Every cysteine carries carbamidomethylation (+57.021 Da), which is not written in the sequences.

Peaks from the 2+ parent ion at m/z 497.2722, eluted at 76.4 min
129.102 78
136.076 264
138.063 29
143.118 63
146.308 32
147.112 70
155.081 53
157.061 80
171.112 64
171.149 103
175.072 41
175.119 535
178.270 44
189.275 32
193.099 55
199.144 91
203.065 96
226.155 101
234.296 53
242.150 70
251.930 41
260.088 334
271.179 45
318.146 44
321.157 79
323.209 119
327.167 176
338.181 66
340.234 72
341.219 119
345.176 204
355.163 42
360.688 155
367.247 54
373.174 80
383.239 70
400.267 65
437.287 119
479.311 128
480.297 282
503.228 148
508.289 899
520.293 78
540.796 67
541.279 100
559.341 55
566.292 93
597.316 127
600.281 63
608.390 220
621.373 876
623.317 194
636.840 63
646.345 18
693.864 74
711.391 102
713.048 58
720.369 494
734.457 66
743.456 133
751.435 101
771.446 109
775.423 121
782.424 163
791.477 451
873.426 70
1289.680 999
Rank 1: SDGLLGLYR
Confidence: 99%
PTMs: none
Monoisotopic mass: 992.5291 Da
Precursor error: +0.8 ppm
Matched intensity: 41%
Cleavages seen: 6 of 8
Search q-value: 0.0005
Protein match: ADP/ATP translocase (g.3040, A0A1B6EIU4)
Location: 186-194
Residues whose order the peaks leave open: S1-D2, G6-L7
Peaks accounted for: 136.076 -> Imm-Y, 175.072 -> a(2), 175.119 -> y(1), 203.065 -> b(2), 260.088 -> b(3), 321.157 -> y(2)-NH3, 338.181 -> y(2), 341.219 -> internal-GLLG, 345.176 -> a(4), 355.163 -> b(4)-H2O, 373.174 -> b(4), 508.289 -> y(4), 621.373 -> y(5), 734.457 -> y(6), 791.477 -> y(7)

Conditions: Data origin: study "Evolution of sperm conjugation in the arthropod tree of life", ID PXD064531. Sample conditions: organism: Lepyronia quadrangularis; material: spermatostyles (pooled from several males); extract: SDS-PAGE gel slice, in-gel tryptic digest; fraction: gel slice 4. The proteins were cleaved with trypsin. Data acquired on Orbitrap Fusion Lumos.